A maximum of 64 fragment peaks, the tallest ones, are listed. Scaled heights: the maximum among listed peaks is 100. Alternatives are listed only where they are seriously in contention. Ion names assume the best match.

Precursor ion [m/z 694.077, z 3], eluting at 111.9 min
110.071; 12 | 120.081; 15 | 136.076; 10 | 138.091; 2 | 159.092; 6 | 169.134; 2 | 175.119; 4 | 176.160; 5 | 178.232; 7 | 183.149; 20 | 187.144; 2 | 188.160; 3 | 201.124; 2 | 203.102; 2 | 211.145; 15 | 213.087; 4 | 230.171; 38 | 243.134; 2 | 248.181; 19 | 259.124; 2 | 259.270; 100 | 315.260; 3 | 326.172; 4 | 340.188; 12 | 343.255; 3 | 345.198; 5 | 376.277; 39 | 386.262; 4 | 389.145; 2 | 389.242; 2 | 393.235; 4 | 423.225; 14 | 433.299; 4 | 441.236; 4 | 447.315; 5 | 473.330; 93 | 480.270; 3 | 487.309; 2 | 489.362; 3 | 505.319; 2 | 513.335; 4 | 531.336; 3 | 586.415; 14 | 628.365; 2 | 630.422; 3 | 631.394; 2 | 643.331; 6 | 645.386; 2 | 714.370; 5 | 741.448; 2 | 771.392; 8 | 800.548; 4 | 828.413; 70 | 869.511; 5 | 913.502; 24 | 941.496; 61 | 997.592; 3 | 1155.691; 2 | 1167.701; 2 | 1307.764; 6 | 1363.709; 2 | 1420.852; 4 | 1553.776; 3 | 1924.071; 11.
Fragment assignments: 376.277: y1 +K(+229.16), 473.330: y2 +P, 586.415: y3 +I, 800.548: y5 +TL, 393.235: b1 +(+229.16)-Y, 480.270: b2 +S, 643.331: b3 +Y, 714.370: b4 +A, 771.392: b5 +G, 828.413: b6 +G, 941.496: b7 +I, 1363.709: b11-H2O, 913.502: a7, 183.149: int IP-CO, 211.145: int IP, 243.134: int LE, 340.188: int PLE, 441.236: int PLET, 136.076: imm(Y), 230.171: tag ion
Sequence: (+229.16)-YSYAGGIPLETLIPK(+229.16) [high]
PTMs: a TMT 6/10/11-plex tag on the N-terminus and a TMT 6/10/11-plex tag on K15; Molecular formula: C93[13C]8H160N18[15N]2O26; Calculated monoisotopic mass: 2079.2022 Da; Matched intensity: 59%; Cleavages seen: 11 of 14; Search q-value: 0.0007; Source protein: Malate dehydrogenase (mdh, P49814); Protein positions: 190-204; Taxon: Bacillus subtilis; Measured neutral mass: 2079.209 Da

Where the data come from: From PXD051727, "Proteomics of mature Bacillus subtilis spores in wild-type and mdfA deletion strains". Sample source (organism): Bacillus subtilis PY79. The sample: strain: PY79; material: mature spores; extract: high pH reversed-phase peptide fraction; fraction: 6. The protease used was trypsin. Spectrometer: Orbitrap Fusion.